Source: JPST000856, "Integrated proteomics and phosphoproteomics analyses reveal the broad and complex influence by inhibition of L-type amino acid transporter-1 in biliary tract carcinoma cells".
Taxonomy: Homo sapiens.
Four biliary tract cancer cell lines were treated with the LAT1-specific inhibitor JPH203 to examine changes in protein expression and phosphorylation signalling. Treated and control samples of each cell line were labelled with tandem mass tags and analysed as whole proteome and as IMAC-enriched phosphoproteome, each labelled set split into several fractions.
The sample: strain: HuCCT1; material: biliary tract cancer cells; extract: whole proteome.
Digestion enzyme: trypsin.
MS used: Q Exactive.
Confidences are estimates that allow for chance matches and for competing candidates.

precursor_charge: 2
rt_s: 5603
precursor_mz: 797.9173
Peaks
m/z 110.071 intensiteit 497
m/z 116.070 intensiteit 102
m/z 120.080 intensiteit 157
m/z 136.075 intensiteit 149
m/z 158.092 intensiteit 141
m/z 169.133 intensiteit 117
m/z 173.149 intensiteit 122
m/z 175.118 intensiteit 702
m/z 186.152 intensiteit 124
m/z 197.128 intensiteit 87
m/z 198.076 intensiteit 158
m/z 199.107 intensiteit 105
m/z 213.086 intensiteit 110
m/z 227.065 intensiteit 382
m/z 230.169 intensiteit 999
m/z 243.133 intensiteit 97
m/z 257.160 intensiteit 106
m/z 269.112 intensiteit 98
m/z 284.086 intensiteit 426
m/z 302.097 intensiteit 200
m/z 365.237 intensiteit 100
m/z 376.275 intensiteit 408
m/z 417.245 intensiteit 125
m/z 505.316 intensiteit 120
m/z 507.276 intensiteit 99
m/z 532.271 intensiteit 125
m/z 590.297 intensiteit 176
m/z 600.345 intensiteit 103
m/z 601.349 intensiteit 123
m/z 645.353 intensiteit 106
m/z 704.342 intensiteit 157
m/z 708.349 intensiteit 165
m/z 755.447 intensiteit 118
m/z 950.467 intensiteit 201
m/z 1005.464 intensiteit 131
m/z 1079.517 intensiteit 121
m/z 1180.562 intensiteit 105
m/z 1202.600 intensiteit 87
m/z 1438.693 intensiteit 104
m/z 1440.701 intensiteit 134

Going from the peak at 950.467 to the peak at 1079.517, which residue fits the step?
For a gap of 129.050, the match is glutamate (E), with residue mass 129.043.

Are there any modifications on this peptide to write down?
Yes. Modification(s): a TMT 6/10/11-plex tag on the N-terminus.

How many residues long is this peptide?
A total of 11 residues.

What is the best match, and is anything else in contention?
- [+229.1629]-YNSNLEEEIVR (0.99)

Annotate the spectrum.
175.118 y1+
645.353 y5+
1202.600 y10+
507.276 b2+
708.349 b4+
950.467 b6+
1079.517 b7+
158.092 y1-NH3+
257.160 y2-NH3+
365.237 a1+
136.075 imm. Y
230.169 whole tag
Another precursor seems to contribute: [+229.1629]-GSTDNLMDDIER, charge 2, m/z 797.88; its peaks: y3+ 417.245, y4+ 532.271, b4+ 590.297, b5+ 704.342, y8+ 1005.464